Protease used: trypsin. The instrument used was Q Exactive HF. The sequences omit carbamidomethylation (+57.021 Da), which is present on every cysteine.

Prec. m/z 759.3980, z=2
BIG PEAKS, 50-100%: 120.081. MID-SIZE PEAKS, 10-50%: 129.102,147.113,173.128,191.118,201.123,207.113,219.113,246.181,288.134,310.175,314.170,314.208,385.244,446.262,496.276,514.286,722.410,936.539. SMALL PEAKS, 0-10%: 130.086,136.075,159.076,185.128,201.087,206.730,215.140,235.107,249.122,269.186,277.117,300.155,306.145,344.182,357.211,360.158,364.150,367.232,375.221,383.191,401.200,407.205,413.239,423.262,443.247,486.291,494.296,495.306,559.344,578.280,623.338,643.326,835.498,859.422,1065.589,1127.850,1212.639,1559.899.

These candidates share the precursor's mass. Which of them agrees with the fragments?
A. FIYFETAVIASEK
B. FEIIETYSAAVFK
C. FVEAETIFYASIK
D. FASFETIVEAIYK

It is D, FASFETIVEAIYK.

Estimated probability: 0.99
Peak annotations: 120.081 immonium F, 191.118 a2+, 219.113 b2+, 314.208 internal TIV, 207.113 internal SF-CO, 147.113 y1+, 310.175 y2+, 314.170 internal EAI, 129.102 y1-H2O+, 722.410 y6+, 936.539 y8+, 288.134 b3-H2O+, 300.155 internal VEA, 306.145 b3+, 130.086 y1-NH3+, 413.239 internal IVEA, 494.296 y4+, 623.338 y5+, 136.075 immonium Y, 1065.589 y9+, 235.107 internal SF, 201.087 internal EA, 277.117 internal FE, 185.128 internal AI, 835.498 y7+, 1212.639 y10+, 443.247 internal ETIV, 423.262 y3+, 364.150 internal SFE, 159.076 internal AS, 249.122 internal FE-CO, 344.182 internal ETI, 215.140 internal TI